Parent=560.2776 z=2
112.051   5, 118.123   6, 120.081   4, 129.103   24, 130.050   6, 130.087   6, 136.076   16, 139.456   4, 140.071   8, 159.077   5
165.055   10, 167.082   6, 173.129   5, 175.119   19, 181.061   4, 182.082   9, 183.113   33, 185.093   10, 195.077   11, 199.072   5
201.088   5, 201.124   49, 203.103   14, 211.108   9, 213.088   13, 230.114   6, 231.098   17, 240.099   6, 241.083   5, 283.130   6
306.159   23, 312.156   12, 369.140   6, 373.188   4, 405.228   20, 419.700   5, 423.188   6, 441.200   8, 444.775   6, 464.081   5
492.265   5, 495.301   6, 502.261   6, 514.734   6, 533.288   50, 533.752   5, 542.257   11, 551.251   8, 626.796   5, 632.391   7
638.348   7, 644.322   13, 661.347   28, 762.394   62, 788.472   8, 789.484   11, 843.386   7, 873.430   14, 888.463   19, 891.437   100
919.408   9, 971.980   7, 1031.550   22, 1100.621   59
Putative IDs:
  EVETQQVMR - confident
PTMs: none | Chemical formula: C45H78N14O17S | Calculated mass: 1118.5390 Da | Precursor mass error: +1.5 ppm | Explained intensity: 50% | Cleavages seen: 7 of 8 | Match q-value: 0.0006 | Protein: 5-azacytidine-induced protein 2 (AZI2, Q9H6S1) | Taxon: Homo sapiens | Precursor neutral mass: 1118.541 Da
Interpreted peaks:
ion	m/z
y1	175.119
a2	201.124
int ET-CO	203.103
b2-H2O	211.108
int ET-H2O	213.088
int TQ	230.114
int ET	231.098
y2	306.159
y6-NH3²⁺	373.188
y3	405.228
b4-H2O	441.200
y4	533.288
y5-NH3	644.322
y5	661.347
y6	762.394
y7-H2O	873.430
y7	891.437

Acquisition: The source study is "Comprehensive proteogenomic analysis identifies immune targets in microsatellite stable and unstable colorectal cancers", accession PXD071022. The sample was obtained from Homo sapiens. Frozen tumour tissue was homogenised and lysed in CHAPS. MHC I complexes were immunoprecipitated with W6/32, eluted with acid and peptides desalted on C18 stage tips. Runs used a nanoLC Aurora 25 cm C18 column with a 106 min gradient on an Orbitrap Ascend in DDA mode. Conditions of this sample: material: primary tumor tissue (colon); clinical group: colorectal adenocarcinoma; extract: HLA class I peptides (W6/32 immunoprecipitation). Prep note: protease digestion skipped. The data come from Orbitrap Ascend.